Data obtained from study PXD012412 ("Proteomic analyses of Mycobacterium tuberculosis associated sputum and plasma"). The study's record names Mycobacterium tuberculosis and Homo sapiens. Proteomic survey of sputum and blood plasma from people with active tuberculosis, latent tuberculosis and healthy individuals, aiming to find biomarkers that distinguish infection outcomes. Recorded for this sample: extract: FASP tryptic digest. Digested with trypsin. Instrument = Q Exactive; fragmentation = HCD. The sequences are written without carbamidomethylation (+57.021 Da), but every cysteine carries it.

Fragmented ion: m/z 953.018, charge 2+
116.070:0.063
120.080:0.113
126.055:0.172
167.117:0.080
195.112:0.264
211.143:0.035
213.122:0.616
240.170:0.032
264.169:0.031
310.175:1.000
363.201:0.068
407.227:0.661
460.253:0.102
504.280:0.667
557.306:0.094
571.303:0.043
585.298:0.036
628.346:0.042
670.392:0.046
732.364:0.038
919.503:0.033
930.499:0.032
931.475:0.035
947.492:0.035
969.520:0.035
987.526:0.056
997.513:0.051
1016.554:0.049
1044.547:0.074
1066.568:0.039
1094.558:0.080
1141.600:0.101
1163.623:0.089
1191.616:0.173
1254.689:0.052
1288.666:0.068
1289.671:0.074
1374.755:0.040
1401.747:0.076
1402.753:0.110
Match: IPPPPPAPYGPGIFPPPPP 99%
Chemical formula: C97H137N19O21 | Calculated monoisotopic mass: 1904.0236 Da | Intensity explained: 78% | Backbone bonds with an ion: 11 of 18 | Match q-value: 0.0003 | Source protein: Submaxillary gland androgen-regulated protein 3B (SMR3B, P02814) | Position in protein: 59-77 | Taxon: Homo sapiens | Termini: one end was not made by the enzyme | Stretches of unproven order: I1-P2, P3-A7, P8-Y9, P11-G12
Assigned peaks: y1+ = 116.070 | y2+ = 213.122 | y3+ = 310.175 | y4+ = 407.227 | y5+ = 504.280 | b2+ = 211.143 | b7+ = 670.392 | b9+ = 930.499 | b10+ = 987.526 | b12+ = 1141.600 | b13+ = 1254.689 | b14+ = 1401.747 | y2-H2O+ = 195.112 | b10-H2O+ = 969.520 | b11-H2O+ = 1066.568 | internal PPPA = 363.201 | internal PPPPA = 460.253 | internal PPPPPA = 557.306 | internal PYGPGI = 585.298 | immonium F = 120.080 | b14+ isotope = 1402.753